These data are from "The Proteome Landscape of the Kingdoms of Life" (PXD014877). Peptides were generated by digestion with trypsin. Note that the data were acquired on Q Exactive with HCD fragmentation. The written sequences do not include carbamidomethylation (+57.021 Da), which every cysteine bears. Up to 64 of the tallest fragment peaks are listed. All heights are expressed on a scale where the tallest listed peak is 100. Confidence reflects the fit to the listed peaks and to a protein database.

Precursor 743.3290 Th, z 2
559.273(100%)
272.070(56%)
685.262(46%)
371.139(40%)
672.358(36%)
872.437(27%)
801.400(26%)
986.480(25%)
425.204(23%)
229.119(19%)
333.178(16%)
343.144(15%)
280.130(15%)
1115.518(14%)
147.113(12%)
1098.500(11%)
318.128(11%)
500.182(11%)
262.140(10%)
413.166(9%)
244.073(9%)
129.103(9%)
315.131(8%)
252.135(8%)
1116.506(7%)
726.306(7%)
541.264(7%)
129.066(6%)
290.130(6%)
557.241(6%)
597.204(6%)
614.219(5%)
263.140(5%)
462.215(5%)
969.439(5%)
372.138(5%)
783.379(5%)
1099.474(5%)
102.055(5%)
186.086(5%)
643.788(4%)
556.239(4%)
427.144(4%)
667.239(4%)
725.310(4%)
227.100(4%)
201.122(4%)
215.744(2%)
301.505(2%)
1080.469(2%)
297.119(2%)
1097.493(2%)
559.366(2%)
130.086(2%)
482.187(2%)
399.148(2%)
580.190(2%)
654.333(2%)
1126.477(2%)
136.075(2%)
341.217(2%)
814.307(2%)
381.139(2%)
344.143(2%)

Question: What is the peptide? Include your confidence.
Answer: (pyro)-QCVENAELPEGEK
Probability: 0.99

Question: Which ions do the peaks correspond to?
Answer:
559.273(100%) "y5"
272.070(56%) "b2"
685.262(46%) "b6"
371.139(40%) "b3"
672.358(36%) "y6"
872.437(27%) "y8"
801.400(26%) "y7"
986.480(25%) "y9"
425.204(23%) "unknown"
229.119(19%) "internal VE"
333.178(16%) "y3"
343.144(15%) "a3"
280.130(15%) "unknown"
1115.518(14%) "y10"
147.113(12%) "y1"
1098.500(11%) "y10-NH3"
318.128(11%) "unknown"
500.182(11%) "b4"
262.140(10%) "unknown"
413.166(9%) "internal PEGE"
244.073(9%) "a2"
129.103(9%) "y1-H2O"
315.131(8%) "internal ENA"
252.135(8%) "unknown"
1116.506(7%) "unknown"
726.306(7%) "unknown"
541.264(7%) "y5-H2O"
129.066(6%) "unknown"
290.130(6%) "unknown"
557.241(6%) "unknown"
597.204(6%) "b5-NH3"
614.219(5%) "b5"
263.140(5%) "unknown"
462.215(5%) "y4"
969.439(5%) "unknown"
372.138(5%) "unknown"
783.379(5%) "unknown"
1099.474(5%) "unknown"
102.055(5%) "immonium E"
186.086(5%) "internal NA"
643.788(4%) "unknown"
556.239(4%) "unknown"
427.144(4%) "unknown"
667.239(4%) "unknown"
725.310(4%) "unknown"
227.100(4%) "unknown"
201.122(4%) "internal VE-CO"
215.744(2%) "unknown"
301.505(2%) "unknown"
1080.469(2%) "unknown"
297.119(2%) "internal ENA-H2O"
1097.493(2%) "unknown"
559.366(2%) "unknown"
130.086(2%) "y1-NH3"
482.187(2%) "unknown"
399.148(2%) "unknown"
580.190(2%) "unknown"
654.333(2%) "unknown"
1126.477(2%) "unknown"
136.075(2%) "unknown"
341.217(2%) "unknown"
814.307(2%) "b7"
381.139(2%) "unknown"
344.143(2%) "unknown"

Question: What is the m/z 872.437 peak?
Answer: You are looking at y8 at m/z 872.437, which corresponds to the last 8 residues (AELPEGEK), charge 1+.

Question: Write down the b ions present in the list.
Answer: b2, b3, b4, b5, b6 and b7.

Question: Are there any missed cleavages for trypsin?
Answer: No, none.